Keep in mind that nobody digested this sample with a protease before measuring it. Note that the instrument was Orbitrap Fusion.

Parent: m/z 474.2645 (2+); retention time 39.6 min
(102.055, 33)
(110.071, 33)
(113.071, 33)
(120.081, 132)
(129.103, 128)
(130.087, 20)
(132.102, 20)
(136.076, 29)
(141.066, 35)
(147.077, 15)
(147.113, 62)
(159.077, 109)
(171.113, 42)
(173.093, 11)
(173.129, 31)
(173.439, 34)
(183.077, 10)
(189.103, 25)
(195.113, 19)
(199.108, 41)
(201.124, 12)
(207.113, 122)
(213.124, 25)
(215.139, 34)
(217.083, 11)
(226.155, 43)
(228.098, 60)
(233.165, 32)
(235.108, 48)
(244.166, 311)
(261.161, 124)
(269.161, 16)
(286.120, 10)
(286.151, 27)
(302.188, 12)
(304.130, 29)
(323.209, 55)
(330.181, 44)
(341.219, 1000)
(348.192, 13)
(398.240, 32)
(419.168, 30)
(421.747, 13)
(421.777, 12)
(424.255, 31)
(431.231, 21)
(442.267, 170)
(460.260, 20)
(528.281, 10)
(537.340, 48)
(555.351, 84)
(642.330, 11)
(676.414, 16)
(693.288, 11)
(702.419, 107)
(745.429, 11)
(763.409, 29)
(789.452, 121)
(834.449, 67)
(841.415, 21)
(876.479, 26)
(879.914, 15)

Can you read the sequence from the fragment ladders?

At charge 2+, a precursor m/z of 474.2645 gives a neutral mass of 946.514 Da.

The y ions, taken from the C-terminus, build up from water plus a proton (19.018):
y1 147.113: +128.095 = K
y2 244.166: +97.053 = P
y3 341.219: +97.053 = P
y4 442.267: +101.048 = T
y5 555.351: +113.084 = L/I
y6 702.419: +147.068 = F
y7 789.452: +87.033 = S
y8 876.479: +87.027 = S
What remains between the final y ion and the whole peptide (MH+)? 71.04 = A

Spectrum assigned to ASSFLTPPK (calc. 946.512 Da). Note that the steps do not separate L from I.

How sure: secure
Labelled peaks:
m/z 341.219: y3+
m/z 244.166: y2+
m/z 442.267: y4+
m/z 120.081: imm. F
m/z 129.103: y1-H2O+
m/z 261.161: internal FL
m/z 207.113: internal SF-CO
m/z 789.452: y7+
m/z 159.077: b2+
m/z 702.419: y6+
m/z 555.351: y5+
m/z 147.113: y1+
m/z 228.098: b3-H2O+
m/z 323.209: y3-H2O+
m/z 537.340: y5-H2O+
m/z 235.108: internal SF
m/z 330.181: internal SFL-H2O
m/z 226.155: y2-H2O+
m/z 171.113: internal TP-CO
m/z 199.108: internal TP
m/z 141.066: b2-H2O+
m/z 215.139: internal LT
m/z 233.165: internal FL-CO
m/z 424.255: y4-H2O+
m/z 876.479: y8+
m/z 213.124: y4-NH3++
m/z 130.087: y1-NH3+
m/z 195.113: internal PP
m/z 348.192: internal SFL